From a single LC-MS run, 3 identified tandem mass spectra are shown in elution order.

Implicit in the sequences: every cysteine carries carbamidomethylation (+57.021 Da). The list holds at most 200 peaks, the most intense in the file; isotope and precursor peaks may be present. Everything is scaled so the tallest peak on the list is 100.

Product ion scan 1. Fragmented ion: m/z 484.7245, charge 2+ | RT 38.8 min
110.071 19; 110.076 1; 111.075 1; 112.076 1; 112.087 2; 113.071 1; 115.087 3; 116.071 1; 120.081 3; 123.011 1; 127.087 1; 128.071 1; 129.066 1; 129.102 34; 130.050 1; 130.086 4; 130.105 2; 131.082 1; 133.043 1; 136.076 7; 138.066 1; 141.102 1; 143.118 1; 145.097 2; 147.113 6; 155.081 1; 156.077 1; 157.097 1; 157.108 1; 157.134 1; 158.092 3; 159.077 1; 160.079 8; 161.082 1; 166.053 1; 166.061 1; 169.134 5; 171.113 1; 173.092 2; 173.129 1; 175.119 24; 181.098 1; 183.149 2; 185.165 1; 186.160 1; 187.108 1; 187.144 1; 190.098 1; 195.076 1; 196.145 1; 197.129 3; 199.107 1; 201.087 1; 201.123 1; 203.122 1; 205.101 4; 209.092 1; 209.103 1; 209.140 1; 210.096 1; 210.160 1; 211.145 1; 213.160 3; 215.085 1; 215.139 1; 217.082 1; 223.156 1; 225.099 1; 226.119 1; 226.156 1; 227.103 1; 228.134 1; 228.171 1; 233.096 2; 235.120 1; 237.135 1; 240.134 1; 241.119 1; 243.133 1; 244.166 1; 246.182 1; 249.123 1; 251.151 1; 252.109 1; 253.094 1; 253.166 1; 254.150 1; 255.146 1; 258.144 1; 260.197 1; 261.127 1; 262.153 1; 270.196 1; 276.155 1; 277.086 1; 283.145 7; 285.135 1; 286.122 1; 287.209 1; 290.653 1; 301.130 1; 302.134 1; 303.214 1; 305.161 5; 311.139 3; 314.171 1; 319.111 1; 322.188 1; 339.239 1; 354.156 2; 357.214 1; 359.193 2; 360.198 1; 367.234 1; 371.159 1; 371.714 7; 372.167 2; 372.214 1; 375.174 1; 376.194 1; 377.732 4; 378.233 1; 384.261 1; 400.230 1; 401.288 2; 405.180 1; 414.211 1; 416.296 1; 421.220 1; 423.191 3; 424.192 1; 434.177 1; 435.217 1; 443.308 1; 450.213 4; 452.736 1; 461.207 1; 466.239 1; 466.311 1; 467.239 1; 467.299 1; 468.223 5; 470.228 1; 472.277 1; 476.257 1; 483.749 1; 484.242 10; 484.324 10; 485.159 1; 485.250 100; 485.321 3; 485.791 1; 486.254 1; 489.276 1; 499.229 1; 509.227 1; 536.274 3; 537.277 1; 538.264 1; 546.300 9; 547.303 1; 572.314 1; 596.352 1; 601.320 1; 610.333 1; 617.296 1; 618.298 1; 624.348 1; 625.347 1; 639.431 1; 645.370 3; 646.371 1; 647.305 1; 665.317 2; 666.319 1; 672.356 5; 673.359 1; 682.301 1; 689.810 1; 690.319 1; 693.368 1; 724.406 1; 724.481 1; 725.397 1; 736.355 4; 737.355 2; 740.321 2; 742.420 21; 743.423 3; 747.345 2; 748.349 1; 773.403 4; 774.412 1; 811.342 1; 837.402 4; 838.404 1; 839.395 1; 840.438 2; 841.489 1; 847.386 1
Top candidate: MTAEIM(+15.99)EK
Confidence: 0.90
Monoisotopic mass: 967.4355 Da | Bonds covered: 7 of 7 | Neutral mass: 967.434 Da
Ions assigned: y1 at 147.113 | y2 at 276.155 | y3 at 423.191 | y4 at 536.274 | y5 at 665.317 | y6 at 736.355 | y7 at 837.402 | b2 at 233.096 | y1-H2O at 129.102 | y1-NH3 at 130.086 | y2-H2O at 258.144 | y3-CH4SO at 359.193 | y3-H2O at 405.180 | y4-CH4SO at 472.277 | y5-CH4SO at 601.320 | y5-H2O at 647.305 | y6-CH4SO at 672.356 | y7-CH4SO at 773.403 | b2-H2O at 215.085 | b3-H2O at 286.122 | a2 at 205.101 | y1-H2O isotope at 130.105 | y3-CH4SO isotope at 360.198 | y3 isotope at 424.192 | y4 isotope at 537.277 | y5 isotope at 666.319 | y6-CH4SO isotope at 673.359 | y6 isotope at 737.355 | y7-CH4SO isotope at 774.412 | y7 isotope at 838.404

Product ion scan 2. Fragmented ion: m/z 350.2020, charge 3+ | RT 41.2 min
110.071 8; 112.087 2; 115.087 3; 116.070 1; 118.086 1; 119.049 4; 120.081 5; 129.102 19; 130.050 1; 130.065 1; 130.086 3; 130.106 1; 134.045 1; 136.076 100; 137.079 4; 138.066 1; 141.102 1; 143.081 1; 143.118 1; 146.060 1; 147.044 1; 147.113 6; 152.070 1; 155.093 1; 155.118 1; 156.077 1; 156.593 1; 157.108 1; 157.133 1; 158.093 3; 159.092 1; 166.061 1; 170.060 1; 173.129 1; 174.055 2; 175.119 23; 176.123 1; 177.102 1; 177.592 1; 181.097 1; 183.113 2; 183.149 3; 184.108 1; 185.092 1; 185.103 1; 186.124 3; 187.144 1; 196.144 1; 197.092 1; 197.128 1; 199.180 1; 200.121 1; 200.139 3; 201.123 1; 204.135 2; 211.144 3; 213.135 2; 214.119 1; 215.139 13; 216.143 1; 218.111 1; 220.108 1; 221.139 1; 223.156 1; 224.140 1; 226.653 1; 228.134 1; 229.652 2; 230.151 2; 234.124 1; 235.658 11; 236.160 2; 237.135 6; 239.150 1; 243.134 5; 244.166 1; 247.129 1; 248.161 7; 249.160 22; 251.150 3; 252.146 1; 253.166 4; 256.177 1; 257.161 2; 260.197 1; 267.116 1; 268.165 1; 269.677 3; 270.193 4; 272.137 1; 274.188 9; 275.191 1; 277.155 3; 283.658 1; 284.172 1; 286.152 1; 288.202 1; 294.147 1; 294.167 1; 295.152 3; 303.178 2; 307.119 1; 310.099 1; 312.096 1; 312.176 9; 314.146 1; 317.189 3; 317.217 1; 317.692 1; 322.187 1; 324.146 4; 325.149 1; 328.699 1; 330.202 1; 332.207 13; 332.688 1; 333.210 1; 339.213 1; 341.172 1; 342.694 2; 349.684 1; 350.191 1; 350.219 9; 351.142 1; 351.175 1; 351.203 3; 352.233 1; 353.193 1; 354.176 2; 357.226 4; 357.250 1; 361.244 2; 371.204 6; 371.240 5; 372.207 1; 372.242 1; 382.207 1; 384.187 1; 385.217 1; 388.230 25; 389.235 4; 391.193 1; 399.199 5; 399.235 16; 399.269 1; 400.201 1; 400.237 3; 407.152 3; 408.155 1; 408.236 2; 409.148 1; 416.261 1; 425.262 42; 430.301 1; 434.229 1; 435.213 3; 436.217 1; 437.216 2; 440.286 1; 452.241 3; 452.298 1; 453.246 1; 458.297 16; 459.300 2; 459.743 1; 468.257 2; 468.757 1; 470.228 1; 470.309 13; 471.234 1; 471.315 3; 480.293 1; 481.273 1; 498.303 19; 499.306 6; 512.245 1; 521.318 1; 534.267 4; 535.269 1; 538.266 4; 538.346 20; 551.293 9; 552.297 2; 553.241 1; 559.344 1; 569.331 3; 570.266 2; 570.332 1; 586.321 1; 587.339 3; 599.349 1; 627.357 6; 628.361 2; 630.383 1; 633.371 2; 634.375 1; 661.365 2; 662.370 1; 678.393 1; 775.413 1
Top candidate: LREVYNVR
Confidence: 0.99
Monoisotopic mass: 1047.5825 Da | Bonds covered: 7 of 7 | Neutral mass: 1047.584 Da
Ions assigned: y1 at 175.119 | y2 at 274.188 | y3 at 388.230 | y4 at 551.293 | y7^2 at 468.257 | b2 at 270.193 | b3 at 399.235 | b3^2 at 200.121 | b4 at 498.303 | b5 at 661.365 | b6 at 775.413 | y1-H2O at 157.108 | y1-NH3 at 158.093 | y2-H2O at 256.177 | y2-NH3 at 257.161 | y3-NH3 at 371.204 | y4-NH3 at 534.267 | y7-NH3^2 at 459.743 | b2-NH3 at 253.166 | b3-NH3 at 382.207 | b4-H2O at 480.293 | b4-NH3 at 481.273 | a3 at 371.240 | a4 at 470.309 | a5 at 633.371 | internal NV-CO at 186.124 | internal NV at 214.119 | internal RE at 286.152 | internal REV at 385.217 | imm. R-NH3 at 112.087 | imm. Y at 136.076 | imm. Y isotope at 137.079 | y1 isotope at 176.123 | y2 isotope at 275.191 | y3-NH3 isotope at 372.207 | a3 isotope at 372.242 | y3 isotope at 389.235 | b3 isotope at 400.237 | y7^2 isotope at 468.757 | a4 isotope at 471.315 | b4 isotope at 499.306 | y4-NH3 isotope at 535.269 | y4 isotope at 552.297 | a5 isotope at 634.375 | b5 isotope at 662.370

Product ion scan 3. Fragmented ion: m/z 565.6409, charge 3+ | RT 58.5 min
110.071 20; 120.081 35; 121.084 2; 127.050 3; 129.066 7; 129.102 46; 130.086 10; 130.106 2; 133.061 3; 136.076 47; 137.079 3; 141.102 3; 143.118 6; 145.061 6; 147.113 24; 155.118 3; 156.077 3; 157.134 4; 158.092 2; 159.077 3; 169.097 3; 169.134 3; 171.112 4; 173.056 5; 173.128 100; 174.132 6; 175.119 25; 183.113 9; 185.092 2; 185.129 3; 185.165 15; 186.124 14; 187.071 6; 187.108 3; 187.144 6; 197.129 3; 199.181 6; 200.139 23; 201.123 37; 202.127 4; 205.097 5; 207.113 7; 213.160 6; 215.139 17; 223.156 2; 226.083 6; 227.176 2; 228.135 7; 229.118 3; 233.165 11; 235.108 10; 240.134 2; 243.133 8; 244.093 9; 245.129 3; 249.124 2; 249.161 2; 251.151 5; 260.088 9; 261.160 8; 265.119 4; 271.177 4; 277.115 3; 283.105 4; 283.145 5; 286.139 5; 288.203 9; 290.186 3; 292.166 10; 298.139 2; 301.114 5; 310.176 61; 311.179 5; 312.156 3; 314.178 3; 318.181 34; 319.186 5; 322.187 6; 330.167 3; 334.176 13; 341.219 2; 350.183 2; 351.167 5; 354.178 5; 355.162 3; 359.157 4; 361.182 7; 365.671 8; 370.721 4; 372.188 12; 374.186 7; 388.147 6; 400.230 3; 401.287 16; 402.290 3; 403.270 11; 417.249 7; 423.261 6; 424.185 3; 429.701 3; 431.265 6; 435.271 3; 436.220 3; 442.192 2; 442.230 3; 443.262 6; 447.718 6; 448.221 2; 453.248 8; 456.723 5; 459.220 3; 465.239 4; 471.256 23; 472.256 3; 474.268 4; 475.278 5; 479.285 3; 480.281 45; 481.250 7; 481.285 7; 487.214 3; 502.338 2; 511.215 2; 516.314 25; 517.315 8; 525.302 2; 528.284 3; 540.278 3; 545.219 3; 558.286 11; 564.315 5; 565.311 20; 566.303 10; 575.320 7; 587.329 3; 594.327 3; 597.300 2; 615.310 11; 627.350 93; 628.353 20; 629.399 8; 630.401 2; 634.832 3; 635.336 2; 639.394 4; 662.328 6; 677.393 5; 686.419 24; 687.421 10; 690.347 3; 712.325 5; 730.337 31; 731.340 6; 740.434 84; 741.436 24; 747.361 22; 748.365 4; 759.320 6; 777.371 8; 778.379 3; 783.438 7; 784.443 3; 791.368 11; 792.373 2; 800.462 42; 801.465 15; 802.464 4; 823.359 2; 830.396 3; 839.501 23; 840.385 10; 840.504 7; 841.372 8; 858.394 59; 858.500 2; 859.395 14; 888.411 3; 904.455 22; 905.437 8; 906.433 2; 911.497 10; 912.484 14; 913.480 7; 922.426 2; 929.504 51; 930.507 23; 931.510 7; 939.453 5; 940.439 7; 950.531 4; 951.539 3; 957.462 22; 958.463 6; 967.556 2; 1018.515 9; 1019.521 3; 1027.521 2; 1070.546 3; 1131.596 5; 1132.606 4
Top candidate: LEAIHLIQSDTIGER
Confidence: 0.90
Monoisotopic mass: 1693.8999 Da | Bonds covered: 11 of 14 | Neutral mass: 1693.901 Da
Ions assigned: y1 at 175.119 | y3 at 361.182 | y4 at 474.268 | y5 at 575.320 | y6 at 690.347 | y7 at 777.371 | y8 at 905.437 | y9 at 1018.515 | y10 at 1131.596 | y11^2 at 634.832 | b2 at 243.133 | b6 at 677.393 | y1-NH3 at 158.092 | y5-NH3 at 558.286 | y8-NH3 at 888.411 | a2 at 215.139 | imm. H at 110.071 | y11^2 isotope at 635.336 | y7 isotope at 778.379 | y8 isotope at 906.433 | y9 isotope at 1019.521 | y10 isotope at 1132.606
Likely also present: SLENGIDIIR/2 at m/z 565.32, with b2 at 201.123 | y2 at 288.203 | b3 at 330.167 | y3 at 401.287 | y4 at 516.314 | y5 at 629.399 | y6 at 686.419 | y7 at 800.462 | y8 at 929.504

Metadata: Digestion enzyme: trypsin. Mass spectrometer Orbitrap Exploris 480, fragmentation HCD.